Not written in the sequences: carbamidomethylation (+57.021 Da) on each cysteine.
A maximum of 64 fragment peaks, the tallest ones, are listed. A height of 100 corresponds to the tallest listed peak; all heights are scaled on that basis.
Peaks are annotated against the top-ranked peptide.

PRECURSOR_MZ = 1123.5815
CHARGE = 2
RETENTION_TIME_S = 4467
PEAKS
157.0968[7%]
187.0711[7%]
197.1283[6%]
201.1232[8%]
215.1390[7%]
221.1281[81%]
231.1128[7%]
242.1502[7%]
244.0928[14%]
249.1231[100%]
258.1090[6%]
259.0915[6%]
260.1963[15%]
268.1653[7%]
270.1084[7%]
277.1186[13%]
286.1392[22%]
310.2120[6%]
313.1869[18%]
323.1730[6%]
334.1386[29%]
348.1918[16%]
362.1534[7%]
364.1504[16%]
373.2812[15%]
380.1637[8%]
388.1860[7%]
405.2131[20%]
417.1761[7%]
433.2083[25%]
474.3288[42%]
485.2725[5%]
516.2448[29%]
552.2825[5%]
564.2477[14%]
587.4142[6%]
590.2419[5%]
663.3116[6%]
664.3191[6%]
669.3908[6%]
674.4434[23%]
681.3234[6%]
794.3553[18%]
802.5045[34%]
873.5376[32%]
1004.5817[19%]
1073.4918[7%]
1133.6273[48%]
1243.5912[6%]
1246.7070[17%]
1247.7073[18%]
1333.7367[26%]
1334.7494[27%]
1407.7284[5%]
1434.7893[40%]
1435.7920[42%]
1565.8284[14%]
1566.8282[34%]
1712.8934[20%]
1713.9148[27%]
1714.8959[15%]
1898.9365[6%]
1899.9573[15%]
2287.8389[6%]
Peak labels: y2 260.20; y3 373.28; y4 474.33; y5 587.41; y6 674.44; y8 802.50; y9 873.54; y10 1004.58; y11 1133.63; y12 1246.71; y13 1333.74; y14 1434.79; y15 1565.83; y16 1712.89; b2 249.12; b3 348.19; b4 405.21; b6 681.32; b2-H2O 231.11; b5-H2O 516.24; b6-H2O 663.31; b7-H2O 794.36; a2 221.13; VG internal 157.10; GE internal 187.07; IT-H2O internal 197.13; SI internal 201.12; IT internal 215.14; EF internal 277.12; VGE internal 286.14; GEF internal 334.14; FMT-H2O internal 362.15; FMT internal 380.16; FVGE internal 433.21; y12 isotope 1247.71; y13 isotope 1334.75; y14 isotope 1435.79
Best match: TFVGEFMTSIEMAGASITLLK
ID confidence: 99%
Modified residues: none | Theoretical neutral mass: 2245.1374 Da | Mass error: +4.9 ppm | Cleavages seen: 17 of 20 | Taxon: Tepidanaerobacter acetatoxydans | Neutral mass: 2245.148 Da

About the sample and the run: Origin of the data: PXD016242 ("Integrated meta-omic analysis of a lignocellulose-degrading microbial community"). Experimental condition: organism: SEM1b microbial consortium (Ruminiclostridium thermocellum, Coprothermobacter proteolyticus, Methanothermobacter thermautotrophicus and others); material: cells from culture; medium: spruce cellulose medium; time: 13 h. Digestion of the proteins employed trypsin. For these measurements the instrument was Q Exactive and fragmentation was done by HCD.